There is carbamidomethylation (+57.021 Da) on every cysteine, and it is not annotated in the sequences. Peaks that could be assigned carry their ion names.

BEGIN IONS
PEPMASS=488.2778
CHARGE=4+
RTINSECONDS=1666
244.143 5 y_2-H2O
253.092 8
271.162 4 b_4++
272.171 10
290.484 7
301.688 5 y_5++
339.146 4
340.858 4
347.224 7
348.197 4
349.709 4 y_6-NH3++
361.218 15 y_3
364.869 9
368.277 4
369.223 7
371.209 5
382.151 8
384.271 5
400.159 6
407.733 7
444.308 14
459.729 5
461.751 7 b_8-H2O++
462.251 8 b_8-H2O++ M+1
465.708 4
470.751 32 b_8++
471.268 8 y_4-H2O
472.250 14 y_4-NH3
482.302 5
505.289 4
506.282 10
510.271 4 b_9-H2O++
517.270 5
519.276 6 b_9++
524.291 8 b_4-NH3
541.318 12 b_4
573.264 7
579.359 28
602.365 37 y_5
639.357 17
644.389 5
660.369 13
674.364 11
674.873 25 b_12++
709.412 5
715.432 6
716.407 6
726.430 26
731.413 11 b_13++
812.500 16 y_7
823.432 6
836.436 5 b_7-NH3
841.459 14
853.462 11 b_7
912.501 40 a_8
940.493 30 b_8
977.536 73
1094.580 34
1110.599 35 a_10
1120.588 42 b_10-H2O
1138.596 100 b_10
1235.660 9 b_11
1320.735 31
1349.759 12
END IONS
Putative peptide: IRRDPTNSPTPLIQVSR (99%)
Mods: none
Cleavages seen: 9 of 16
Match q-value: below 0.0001
Order not shown by the fragments: I1-D4, P5-N7, V15-R17

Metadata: Species of origin: Caulobacter vibrioides NA1000. Recorded for this sample: strain: NA1000; material: whole cells. Proteins were subjected to digestion with trypsin. The mass spectrometer used for acquisition was timsTOF Pro.